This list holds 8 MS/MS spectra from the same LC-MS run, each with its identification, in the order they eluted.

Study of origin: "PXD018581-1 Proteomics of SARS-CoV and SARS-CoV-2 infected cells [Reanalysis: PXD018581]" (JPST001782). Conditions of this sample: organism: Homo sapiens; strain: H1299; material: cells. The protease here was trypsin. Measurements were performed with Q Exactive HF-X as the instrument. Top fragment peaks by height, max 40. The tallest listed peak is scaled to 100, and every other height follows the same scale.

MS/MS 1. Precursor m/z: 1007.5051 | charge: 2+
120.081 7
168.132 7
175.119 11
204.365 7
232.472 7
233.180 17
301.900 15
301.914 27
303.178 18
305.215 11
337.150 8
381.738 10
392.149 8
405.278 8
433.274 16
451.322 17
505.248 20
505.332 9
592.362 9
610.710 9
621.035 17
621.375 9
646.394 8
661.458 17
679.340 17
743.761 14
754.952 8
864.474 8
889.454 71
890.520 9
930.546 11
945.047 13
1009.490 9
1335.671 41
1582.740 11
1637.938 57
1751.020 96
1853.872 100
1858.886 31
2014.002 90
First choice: (+304.21)-QMDFAIDWTAVEAGR - highly likely, 90%
Matched intensity: 33%
Cleavages seen: 5 of 14
Peak identities: 120.081 Imm-F | 175.119 y1+ | 303.178 y3+ | 305.215 intact tag | 405.278 a1+ | 433.274 b1+ | 679.340 b3+ | 889.454 y8+ | 1335.671 y12+ | 2014.002 parent+

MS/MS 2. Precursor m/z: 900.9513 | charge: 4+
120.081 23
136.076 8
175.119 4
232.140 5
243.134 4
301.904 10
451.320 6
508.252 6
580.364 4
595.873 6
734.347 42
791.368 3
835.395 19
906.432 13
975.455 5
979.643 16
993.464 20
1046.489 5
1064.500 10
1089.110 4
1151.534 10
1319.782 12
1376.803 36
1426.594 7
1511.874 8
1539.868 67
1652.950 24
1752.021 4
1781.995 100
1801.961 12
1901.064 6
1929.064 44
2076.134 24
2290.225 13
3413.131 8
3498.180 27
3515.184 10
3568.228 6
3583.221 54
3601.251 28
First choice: (+304.21)-LEK(+304.21)PNEGYLEFFVDC(+57.02)SASATPEFEGR - almost certain, 99%
Matched intensity: 75%
Cleavages seen: 20 of 25
Peak identities: 120.081 Imm-F | 136.076 Imm-Y | 175.119 y1+ | 232.140 y2+ | 243.134 internal LE | 508.252 y4+ | 595.873 b5++ | 734.347 y6+ | 835.395 y7+ | 906.432 y8+ | 975.455 y9-H2O+ | 979.643 b3+ | 993.464 y9+ | 1046.489 y10-H2O+ | 1064.500 y10+ | 1151.534 y11+ | 1319.782 b6+ | 1376.803 b7+ | 1426.594 y13+ | 1511.874 a8+ | 1539.868 b8+ | 1652.950 b9+ | 1781.995 b10+ | 1901.064 a11+ | 1929.064 b11+ | 2076.134 b12+ | 2290.225 b14+

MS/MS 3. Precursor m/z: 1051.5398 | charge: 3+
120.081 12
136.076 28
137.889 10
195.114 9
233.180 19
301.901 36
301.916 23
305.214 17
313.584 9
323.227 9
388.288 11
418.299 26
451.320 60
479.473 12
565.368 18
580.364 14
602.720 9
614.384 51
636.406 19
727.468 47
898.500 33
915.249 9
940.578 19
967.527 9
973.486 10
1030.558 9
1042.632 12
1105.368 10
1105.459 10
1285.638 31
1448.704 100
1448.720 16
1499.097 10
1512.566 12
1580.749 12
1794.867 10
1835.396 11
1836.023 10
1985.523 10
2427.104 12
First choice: (+304.21)-LFAFDSEGNYMLTC(+57.02)SATGGVIYK(+304.21) - highly likely, 90%
Matched intensity: 59%
Cleavages seen: 10 of 22
Peak identities: 120.081 Imm-F | 136.076 Imm-Y | 305.214 intact tag | 418.299 b1+ | 451.320 y1+ | 565.368 b2+ | 614.384 y2+ | 636.406 b3+ | 727.468 y3+ | 898.500 b5+ | 940.578 y6+ | 967.527 b6-H2O+ | 1285.638 b9+ | 1448.704 b10+

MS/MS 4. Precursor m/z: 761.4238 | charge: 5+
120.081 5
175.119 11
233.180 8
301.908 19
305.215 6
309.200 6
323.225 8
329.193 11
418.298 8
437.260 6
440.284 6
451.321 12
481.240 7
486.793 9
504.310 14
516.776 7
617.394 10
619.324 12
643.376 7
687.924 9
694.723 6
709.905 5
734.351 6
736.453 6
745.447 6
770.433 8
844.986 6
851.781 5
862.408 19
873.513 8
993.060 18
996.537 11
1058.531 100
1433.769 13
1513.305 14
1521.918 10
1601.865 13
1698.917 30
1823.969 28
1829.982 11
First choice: (+304.21)-AQLQQVELALGAGLDSSEQADLRQLQGDLK(+304.21) - highly likely, 90%
Matched intensity: 17%
Cleavages seen: 9 of 29
Peak identities: 305.215 intact tag | 451.321 y1+ | 504.310 b2+ | 617.394 b3+ | 687.924 y9++ | 736.453 y4+ | 745.447 b4+ | 844.986 y12++ | 873.513 b5+ | 996.537 y15++

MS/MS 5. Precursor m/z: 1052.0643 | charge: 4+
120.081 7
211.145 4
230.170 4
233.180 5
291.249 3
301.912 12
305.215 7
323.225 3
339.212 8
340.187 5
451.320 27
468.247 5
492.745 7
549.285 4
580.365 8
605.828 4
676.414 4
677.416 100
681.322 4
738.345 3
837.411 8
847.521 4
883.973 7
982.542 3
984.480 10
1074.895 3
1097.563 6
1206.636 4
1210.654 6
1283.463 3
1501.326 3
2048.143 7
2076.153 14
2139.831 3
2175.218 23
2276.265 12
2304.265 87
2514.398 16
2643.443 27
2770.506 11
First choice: (+304.21)-C(+57.02)SEGVFLLTTTPRPVIVEPLEQLDDEDGLPEK(+304.21) - almost certain, 99%
Matched intensity: 83%
Cleavages seen: 16 of 31
Peak identities: 120.081 Imm-F | 211.145 internal PL | 305.215 intact tag | 339.212 y3++ | 340.187 internal EPL | 451.320 y1+ | 468.247 internal PLEQ | 580.365 y2+ | 677.416 y3+ | 681.322 b3+ | 738.345 b4+ | 837.411 b5+ | 847.521 y5+ | 883.973 b13++ | 984.480 b6+ | 1097.563 b7+ | 1210.654 b8+ | 2076.153 b16+ | 2175.218 b17+ | 2276.265 a18+ | 2304.265 b18+ | 2514.398 b20+ | 2643.443 b21+

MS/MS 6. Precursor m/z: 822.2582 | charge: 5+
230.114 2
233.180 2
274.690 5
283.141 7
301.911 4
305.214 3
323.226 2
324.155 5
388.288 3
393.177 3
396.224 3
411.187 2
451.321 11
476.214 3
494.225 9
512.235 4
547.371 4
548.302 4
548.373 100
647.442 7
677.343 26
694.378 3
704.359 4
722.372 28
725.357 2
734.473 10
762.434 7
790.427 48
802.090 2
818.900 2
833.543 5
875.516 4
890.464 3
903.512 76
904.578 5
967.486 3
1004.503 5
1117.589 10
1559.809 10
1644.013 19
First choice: (+304.21)-GGEELLPPESTPIPANLSQNLEAAAATQVAVSVPK(+304.21) - highly likely, 90%
Matched intensity: 74%
Cleavages seen: 10 of 34
Peak identities: 230.114 internal TQ | 274.690 y2++ | 283.141 internal PAN | 305.214 intact tag | 324.155 internal PPE | 396.224 internal IPAN | 411.187 internal PPES | 451.321 y1+ | 512.235 internal PPEST | 548.302 b3+ | 548.373 y2+ | 647.442 y3+ | 677.343 b4+ | 734.473 y4+ | 762.434 a5+ | 790.427 b5+ | 833.543 y5+ | 875.516 a6+ | 903.512 b6+ | 904.578 y6+

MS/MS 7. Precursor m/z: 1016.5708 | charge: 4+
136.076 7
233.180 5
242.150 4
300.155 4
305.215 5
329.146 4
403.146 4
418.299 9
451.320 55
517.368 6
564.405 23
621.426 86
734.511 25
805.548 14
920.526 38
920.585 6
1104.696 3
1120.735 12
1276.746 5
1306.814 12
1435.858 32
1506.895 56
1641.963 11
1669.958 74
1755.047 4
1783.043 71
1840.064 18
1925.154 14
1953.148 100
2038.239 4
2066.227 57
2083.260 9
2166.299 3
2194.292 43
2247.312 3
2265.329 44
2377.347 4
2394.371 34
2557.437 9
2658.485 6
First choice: (+304.21)-IVGNK(+304.21)WEAYLGLLQAEYTEGDALDALGLK(+304.21) - almost certain, 99%
Matched intensity: 94%
Cleavages seen: 23 of 28
Peak identities: 136.076 Imm-Y | 242.150 internal LQ | 300.155 internal DAL | 305.215 intact tag | 329.146 internal QAE | 403.146 internal TEGD | 418.299 b1+ | 451.320 y1+ | 517.368 b2+ | 564.405 y2+ | 621.426 y3+ | 734.511 y4+ | 805.548 y5+ | 1104.696 y8+ | 1120.735 b5+ | 1276.746 y10+ | 1306.814 b6+ | 1435.858 b7+ | 1506.895 b8+ | 1641.963 a9+ | 1669.958 b9+ | 1755.047 a10+ | 1783.043 b10+ | 1840.064 b11+ | 1925.154 a12+ | 1953.148 b12+ | 2038.239 a13+ | 2066.227 b13+ | 2166.299 a14+ | 2194.292 b14+ | 2247.312 b15-H2O+ | 2265.329 b15+ | 2377.347 b16-NH3+ | 2394.371 b16+ | 2557.437 b17+ | 2658.485 b18+

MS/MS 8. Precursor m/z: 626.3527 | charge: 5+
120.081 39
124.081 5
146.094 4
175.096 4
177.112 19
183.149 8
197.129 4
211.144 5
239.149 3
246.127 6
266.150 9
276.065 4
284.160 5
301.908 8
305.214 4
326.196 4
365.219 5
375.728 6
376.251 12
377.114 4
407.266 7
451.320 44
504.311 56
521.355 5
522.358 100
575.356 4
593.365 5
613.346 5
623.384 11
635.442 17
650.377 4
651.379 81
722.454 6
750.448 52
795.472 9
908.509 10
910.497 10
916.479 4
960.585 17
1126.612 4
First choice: (+304.21)-AQFVPLPVSVSVEFAVAATDC(+57.02)IAK(+304.21) - highly likely, 90%
Matched intensity: 84%
Cleavages seen: 10 of 23
Peak identities: 120.081 Imm-F | 183.149 internal PL-CO | 197.129 internal VP | 211.144 internal PL | 266.150 internal PVS-H2O | 276.065 internal DC(+57.02) | 284.160 internal PVS | 305.214 intact tag | 376.251 b1+ | 377.114 internal TDC(+57.02) | 407.266 internal VPLP | 451.320 y1+ | 504.311 b2+ | 522.358 y2+ | 593.365 internal PLPVSV | 623.384 a3+ | 635.442 y3+ | 651.379 b3+ | 722.454 a4+ | 750.448 b4+ | 795.472 y4+ | 910.497 y5+ | 960.585 b6+